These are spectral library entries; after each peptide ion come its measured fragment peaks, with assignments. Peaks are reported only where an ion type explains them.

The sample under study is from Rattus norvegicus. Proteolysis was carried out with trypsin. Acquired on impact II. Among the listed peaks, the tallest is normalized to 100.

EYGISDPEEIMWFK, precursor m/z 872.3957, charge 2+
199.106 11 int(PE-CO)
227.103 7 int(PE)
265.119 86 a2
275.102 100 b2-H2O
294.179 19 y2
318.125 15 int(MW)
332.122 16 b3-H2O
350.132 77 b3
356.145 52 int(PEE)
373.172 7 int(GISD)
374.174 18 int(EIM)
445.204 12 b4-H2O
469.228 37 int(PEEI)
471.175 16 int(DPEE)
480.262 38 y3
600.273 13 int(PEEIM)
611.299 39 y4
724.388 18 y5
786.354 17 int(PEEIMW)
1079.524 58 y8
1194.557 7 y9
1281.568 45 y10
1451.710 7 y12
P(correct): 0.99

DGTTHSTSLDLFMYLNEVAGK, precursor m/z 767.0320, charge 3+
201.122 12 int(SL)
204.133 16 y2
244.094 16 int(NE)
275.171 37 y3
484.215 20 a5
503.288 20 y5
508.221 23 b10++
512.201 16 b5
555.755 16 b11-H2O++
617.325 71 y6
682.268 10 b7-H2O
730.401 81 y7
787.320 33 b8
893.469 86 y8
894.441 13 y16++
1015.436 75 b10
1024.507 100 y9
1128.509 72 b11
1275.576 22 b12
1406.620 15 b13
P(correct): 0.99

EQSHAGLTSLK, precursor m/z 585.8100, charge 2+
240.100 17 b2-H2O
327.132 79 b3-H2O
553.235 18 b5
592.236 9 b6-H2O
610.246 23 b6
689.419 77 y7
723.349 16 b7
893.409 100 b9-H2O
911.414 4 b9
913.514 19 y9
1006.494 15 b10-H2O
P(correct): 0.99